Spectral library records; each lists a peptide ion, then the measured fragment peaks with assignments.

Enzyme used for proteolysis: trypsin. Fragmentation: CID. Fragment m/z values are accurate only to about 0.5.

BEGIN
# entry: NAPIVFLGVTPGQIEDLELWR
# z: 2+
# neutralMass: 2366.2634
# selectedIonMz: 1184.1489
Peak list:
{474.43, 20} y3
{495.31, 30} b5
{602.30, 20}
{603.36, 40} y4
{625.35, 47} b6-NH3
{627.48, 19}
{641.53, 32}
{642.43, 47} b6
{716.47, 26} y5
{726.36, 25}
{727.47, 29} a7
{738.49, 52} b7-NH3
{755.48, 59} b7
{756.53, 21} b7 M+1
{795.46, 80} b8-NH3
{797.54, 27}
{812.55, 74} b8
{827.57, 27}
{831.51, 40} y6
{876.46, 35}
{878.55, 21}
{894.54, 95} b9-NH3
{895.53, 19} b9-NH3 M+1
{911.61, 146} b9
{912.61, 57} b9 M+1
{937.25, 28} y16 2+
{960.55, 46} y7
{977.62, 21} y17-H2O 2+
{978.61, 18}
{994.43, 62}
{995.57, 99} b10-NH3
{996.56, 37} b10-NH3 M+1
{1012.61, 202} b10
{1013.65, 91} b10 M+1
{1091.91, 180} y19 2+
{1102.35, 19}
{1201.74, 21} y9
{1258.67, 58} y10
{1259.69, 41} y10 M+1
{1276.03, 18}
{1295.75, 20}
{1355.73, 1000} y11
{1356.70, 521} y11 M+1
{1357.74, 83}
{1412.78, 28}
{1456.74, 713} y12
{1457.77, 370} y12 M+1
{1458.78, 61}
{1473.56, 19}
{1480.56, 26}
{1555.82, 111} y13
{1556.85, 76} y13 M+1
{1595.77, 31} y14-NH3
{1612.85, 314} y14
{1613.86, 259} y14 M+1
{1614.79, 40}
{1726.00, 94} y15
{1726.89, 61} y15 M+1
{1765.03, 24} b17
{1873.39, 66}
{1874.38, 82}
{1875.47, 25}
{1973.34, 19}
{1974.22, 20}
END
Reliability: 90%